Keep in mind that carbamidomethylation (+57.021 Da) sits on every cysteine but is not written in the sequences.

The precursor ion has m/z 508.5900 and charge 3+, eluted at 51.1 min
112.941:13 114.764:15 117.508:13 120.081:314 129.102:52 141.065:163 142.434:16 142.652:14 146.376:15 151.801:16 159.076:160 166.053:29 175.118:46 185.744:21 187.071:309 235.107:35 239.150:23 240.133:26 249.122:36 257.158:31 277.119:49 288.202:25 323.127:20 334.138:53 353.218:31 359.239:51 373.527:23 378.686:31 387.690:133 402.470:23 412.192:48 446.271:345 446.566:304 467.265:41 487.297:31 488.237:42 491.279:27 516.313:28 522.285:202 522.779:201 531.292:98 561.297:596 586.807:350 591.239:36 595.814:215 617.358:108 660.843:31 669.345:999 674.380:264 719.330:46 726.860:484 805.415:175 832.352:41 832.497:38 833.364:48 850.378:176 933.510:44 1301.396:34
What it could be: {"ADFEQKMLDSALR": "fairly confident"}
Mods: none; Mass error: +2.1 ppm; Share of listed intensity explained: 83%; Precursor neutral mass: 1522.748 Da
Ion assignments: 120.08 immonium F, 159.08 a(2), 175.12 y(1), 187.07 b(2), 249.12 internal FE-CO, 257.16 internal QK, 277.12 internal FE, 288.20 y(2), 334.14 b(3), 359.24 y(3), 446.27 y(4), 446.57 y(11)+++, 467.27 y(8)++, 522.29 y(9)-H2O++, 522.78 y(9)-NH3++, 531.29 y(9)++, 561.30 y(5), 586.81 y(10)-H2O++, 591.24 b(5), 595.81 y(10)++, 669.35 y(11)++, 674.38 y(6), 719.33 b(6), 726.86 y(12)++, 805.42 y(7), 850.38 b(7), 933.51 y(8)

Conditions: The analysed material came from Homo sapiens. Digestion protease: trypsin. Frag. method: HCD.